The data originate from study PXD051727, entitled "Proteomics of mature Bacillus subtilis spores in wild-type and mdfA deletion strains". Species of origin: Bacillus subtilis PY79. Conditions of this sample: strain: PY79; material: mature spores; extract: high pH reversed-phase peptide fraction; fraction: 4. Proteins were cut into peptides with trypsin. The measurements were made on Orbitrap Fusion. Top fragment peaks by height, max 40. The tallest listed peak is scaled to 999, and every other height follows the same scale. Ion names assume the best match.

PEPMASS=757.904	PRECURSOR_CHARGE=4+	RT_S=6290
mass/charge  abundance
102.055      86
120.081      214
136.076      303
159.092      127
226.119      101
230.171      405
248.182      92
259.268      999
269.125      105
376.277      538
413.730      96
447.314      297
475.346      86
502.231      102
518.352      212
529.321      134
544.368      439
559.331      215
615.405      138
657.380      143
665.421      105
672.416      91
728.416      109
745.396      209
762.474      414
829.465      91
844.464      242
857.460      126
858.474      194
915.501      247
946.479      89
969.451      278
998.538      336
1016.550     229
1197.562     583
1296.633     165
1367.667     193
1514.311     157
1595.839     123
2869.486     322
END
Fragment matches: 376.277 (y1+); 447.314 (y2+); 518.352 (y3+); 665.421 (y4+); 762.474 (y5+); 969.451 (b7+); 1197.562 (b9+); 1296.633 (b10+); 1367.667 (b11+); 858.474 (y14-NH3++); 226.119 (int PGA); 502.231 (int PGAFE); 102.055 (immonium E); 120.081 (immonium F); 159.092 (immonium W); 230.171 (tag ion)
What it could be:
1) (tmt)-HGVDTN(deam)DIDVAWVPGAFEIPFAAK(tmt): 80%
2) none of these: 20%
Observed mass: 3027.587 Da